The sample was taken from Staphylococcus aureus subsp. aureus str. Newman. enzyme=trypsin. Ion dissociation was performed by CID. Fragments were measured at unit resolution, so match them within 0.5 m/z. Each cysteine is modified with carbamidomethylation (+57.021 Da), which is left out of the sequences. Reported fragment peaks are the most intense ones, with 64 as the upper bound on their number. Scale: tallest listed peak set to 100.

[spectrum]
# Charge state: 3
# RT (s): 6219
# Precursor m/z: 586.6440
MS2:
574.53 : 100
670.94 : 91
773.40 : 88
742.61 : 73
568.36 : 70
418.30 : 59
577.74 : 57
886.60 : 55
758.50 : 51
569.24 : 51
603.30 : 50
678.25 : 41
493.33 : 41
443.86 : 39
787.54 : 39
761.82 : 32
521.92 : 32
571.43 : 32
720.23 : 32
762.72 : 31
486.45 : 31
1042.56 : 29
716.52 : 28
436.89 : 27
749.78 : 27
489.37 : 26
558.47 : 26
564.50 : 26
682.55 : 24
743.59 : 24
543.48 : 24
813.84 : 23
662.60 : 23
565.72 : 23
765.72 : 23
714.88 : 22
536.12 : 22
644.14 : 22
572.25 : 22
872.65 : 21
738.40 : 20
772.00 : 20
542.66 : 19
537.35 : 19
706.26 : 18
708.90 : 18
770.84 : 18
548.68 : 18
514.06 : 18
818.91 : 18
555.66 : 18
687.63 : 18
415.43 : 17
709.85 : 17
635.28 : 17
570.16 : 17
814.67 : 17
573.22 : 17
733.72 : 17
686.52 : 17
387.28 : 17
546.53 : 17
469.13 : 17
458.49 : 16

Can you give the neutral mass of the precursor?
It is 1756.910 Da, since (m/z − 1.00728) × 3 gives that value.

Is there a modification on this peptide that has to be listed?
No modification to report.

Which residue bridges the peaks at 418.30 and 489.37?
The gap comes to 71.07. The residue that fits is alanine (A), residue mass 71.04.

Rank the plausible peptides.
IEYGPLNVVGLNAGEGR
Certainty: near certain, 99%

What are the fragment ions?
670.94 (b13(2+)), 773.40 (y8), 418.30 (y4), 886.60 (b8), 758.50 (y15(2+)), 603.30 (y6), 493.33 (b9(2+)), 443.86 (b8(2+)), 787.54 (b7), 521.92 (b10(2+)), 486.45 (y10(2+)), 1042.56 (b10), 716.52 (y7), 436.89 (y9(2+)), 489.37 (y5), 543.48 (y11(2+)), 872.65 (y9), 387.28 (y8(2+))

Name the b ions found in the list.
b7, b8, b9, b10 and b13.